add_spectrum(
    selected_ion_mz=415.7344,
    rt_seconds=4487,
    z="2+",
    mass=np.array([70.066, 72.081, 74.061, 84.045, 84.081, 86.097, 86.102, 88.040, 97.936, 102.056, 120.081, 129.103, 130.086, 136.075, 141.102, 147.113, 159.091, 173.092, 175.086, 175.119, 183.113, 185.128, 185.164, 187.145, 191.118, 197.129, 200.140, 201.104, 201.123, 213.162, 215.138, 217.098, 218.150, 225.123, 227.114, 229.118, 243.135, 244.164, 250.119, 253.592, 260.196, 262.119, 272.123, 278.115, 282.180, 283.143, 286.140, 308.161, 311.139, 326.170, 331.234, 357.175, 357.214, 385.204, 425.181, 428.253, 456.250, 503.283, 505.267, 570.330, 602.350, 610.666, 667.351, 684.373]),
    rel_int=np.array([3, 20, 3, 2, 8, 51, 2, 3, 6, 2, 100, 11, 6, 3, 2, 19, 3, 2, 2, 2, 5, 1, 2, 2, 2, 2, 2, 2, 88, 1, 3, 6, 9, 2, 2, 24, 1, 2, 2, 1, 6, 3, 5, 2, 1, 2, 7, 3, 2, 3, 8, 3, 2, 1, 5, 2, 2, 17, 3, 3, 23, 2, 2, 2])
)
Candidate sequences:
* DLVGDLAK	98%
PTMs: none
Calculated monoisotopic mass: 829.4545 Da
Precursor error: -0.3 ppm
Bonds covered: 6 of 7
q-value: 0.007
Precursor neutral mass: 829.454 Da
Residues whose order the peaks leave open: D1-L2
Explained peaks:
* 72.08 = V immonium
* 84.08 = K-17 immonium
* 86.10 = L/I immonium
* 88.04 = a1
* 129.10 = y1-18
* 130.09 = y1-17
* 147.11 = y1
* 185.13 = int LA
* 200.14 = y2-18
* 201.12 = a2
* 218.15 = y2
* 229.12 = b2
* 272.12 = int VGD
* 286.14 = int GDL
* 331.23 = y3
* 357.18 = int GDLA
* 357.21 = a4
* 385.20 = b4
* 428.25 = y4-18
* 503.28 = y5
* 602.35 = y6

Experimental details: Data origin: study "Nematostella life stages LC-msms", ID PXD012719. Sample origin: Nematostella vectensis. The digestion used trypsin. Acquired on Q Exactive with HCD.